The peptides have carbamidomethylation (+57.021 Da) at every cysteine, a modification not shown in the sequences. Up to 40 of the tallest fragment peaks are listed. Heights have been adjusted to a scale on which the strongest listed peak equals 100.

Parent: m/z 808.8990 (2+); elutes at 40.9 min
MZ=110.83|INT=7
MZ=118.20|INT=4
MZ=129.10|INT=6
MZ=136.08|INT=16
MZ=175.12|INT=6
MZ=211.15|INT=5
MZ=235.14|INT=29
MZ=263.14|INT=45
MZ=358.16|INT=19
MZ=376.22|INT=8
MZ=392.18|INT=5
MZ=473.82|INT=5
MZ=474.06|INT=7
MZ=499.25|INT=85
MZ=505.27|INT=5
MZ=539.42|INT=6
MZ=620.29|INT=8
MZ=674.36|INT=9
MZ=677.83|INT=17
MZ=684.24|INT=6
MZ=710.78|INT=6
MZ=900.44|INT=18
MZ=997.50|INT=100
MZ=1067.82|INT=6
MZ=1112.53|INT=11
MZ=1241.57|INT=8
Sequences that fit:
#1 YVIEDPPEGAENKR (0.99)
PTMs: none; Formula: C70H109N19O25; Mass error: -0.5 ppm; Intensity explained: 86%; Cleavages seen: 7 of 13; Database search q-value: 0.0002; Observed mass: 1615.783 Da
Annotation: y1 (175.12), y6 (674.36), y8 (900.44), y9 (997.50), y9++ (499.25), y10 (1112.53), y11 (1241.57), y12++ (677.83), b2 (263.14), b3 (376.22), b4 (505.27), b5 (620.29), a2 (235.14), int. IED (358.16), immonium Y (136.08)

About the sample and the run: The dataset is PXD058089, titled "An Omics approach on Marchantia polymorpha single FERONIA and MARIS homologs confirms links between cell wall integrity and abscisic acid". The sample was obtained from Marchantia polymorpha. Sample details: run type: fraction series; material: thallus with rhizoids; pooled conditions: Tak-1, Tak-2, Mpfer-1, Mpmri-1; extract: strong cation exchange fractionation; fraction: SCX fraction 6. Cleavage enzyme: trypsin. Peptides were fragmented with HCD and the spectra were recorded on Q Exactive Plus.